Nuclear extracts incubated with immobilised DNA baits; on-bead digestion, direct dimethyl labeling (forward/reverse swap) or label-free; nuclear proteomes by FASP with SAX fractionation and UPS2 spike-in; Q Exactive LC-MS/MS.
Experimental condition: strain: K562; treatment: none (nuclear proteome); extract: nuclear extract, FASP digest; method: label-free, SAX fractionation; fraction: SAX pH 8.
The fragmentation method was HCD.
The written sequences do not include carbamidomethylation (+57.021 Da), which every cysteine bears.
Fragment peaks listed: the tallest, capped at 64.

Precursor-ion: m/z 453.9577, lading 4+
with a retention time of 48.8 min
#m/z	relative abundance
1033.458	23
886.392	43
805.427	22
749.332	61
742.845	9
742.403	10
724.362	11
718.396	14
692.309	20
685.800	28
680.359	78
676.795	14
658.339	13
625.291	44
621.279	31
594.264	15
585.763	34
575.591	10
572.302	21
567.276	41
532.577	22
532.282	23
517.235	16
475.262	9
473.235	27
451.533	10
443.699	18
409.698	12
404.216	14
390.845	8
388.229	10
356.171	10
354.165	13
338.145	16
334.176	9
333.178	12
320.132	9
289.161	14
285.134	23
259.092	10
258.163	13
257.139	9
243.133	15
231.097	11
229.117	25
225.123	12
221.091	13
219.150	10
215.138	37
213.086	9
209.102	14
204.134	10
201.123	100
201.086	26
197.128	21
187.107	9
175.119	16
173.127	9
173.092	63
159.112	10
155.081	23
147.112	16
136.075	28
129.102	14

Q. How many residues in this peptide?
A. 16 residues in total.

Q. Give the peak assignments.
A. y(1) = 175.119, y(2) = 289.161, y(3) = 388.229, y(4) = 475.262, y(5) = 532.282, y(6) = 692.309, y(7) = 749.332, y(8) = 886.392, y(8)^2 = 443.699, y(9) = 1033.458, y(9)^2 = 517.235, y(10)^2 = 585.763, y(10)^3 = 390.845, y(11)^2 = 621.279, y(12)^2 = 685.800, b(2) = 201.086, y(6)-NH3^2 = 338.145, y(12)-H2O^2 = 676.795, a(2) = 173.092, int AHF = 356.171

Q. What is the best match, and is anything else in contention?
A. AEELEAHFHGCGSVNR
ID confidence: secure, 99%
Other contenders: n/a

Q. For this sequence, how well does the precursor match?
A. The calculated m/z equals 453.9575; accordingly, the error equals +0.4 ppm.

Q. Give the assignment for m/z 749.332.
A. m/z 749.332 is y(7): the last 7 residues (GCGSVNR), charge 1+.

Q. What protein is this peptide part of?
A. Polyadenylate-binding protein 2 (PABPN1, Q86U42), residues 185 to 200.

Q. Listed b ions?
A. b2.